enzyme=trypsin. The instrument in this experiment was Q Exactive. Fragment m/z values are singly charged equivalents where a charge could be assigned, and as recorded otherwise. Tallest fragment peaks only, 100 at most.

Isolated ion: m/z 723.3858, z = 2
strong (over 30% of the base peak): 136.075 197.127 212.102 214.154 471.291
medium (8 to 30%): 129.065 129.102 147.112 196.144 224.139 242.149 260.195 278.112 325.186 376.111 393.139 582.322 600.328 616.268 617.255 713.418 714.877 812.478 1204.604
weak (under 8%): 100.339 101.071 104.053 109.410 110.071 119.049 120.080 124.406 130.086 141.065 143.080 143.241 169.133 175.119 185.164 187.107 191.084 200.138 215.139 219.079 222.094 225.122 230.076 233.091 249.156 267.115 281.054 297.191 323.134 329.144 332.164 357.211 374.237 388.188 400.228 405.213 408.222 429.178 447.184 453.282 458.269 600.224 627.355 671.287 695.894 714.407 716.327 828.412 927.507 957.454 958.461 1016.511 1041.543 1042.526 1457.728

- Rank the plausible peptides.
  QLYNDVIEPNIK
Certainty: confident, 99%

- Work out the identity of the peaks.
  471.291: y4
136.075: imm Y
214.154: a2
212.102: internal-PN
582.322: y5-18
325.186: internal-PNI
713.418: y6
224.139: b2-18
617.255: b5-17
242.149: b2
1204.604: y10
600.328: y5
393.139: internal-YND
278.112: internal-YN
147.112: y1
616.268: b5-18
714.877: parent-17^2
260.195: y2
129.102: y1-18
812.478: y7
101.071: a1
405.213: b3
130.086: y1-17
329.144: internal-NDV
1041.543: y9
927.507: y8
958.461: b8-17
957.454: b8-18
225.122: b2-17
388.188: b3-17
453.282: y4-18
828.412: b7-18
374.237: y3
230.076: internal-ND
716.327: b6-17
357.211: y6^2

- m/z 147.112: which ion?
  Assignment for m/z 147.112: y1, i.e. the last residue (K), charge 1+.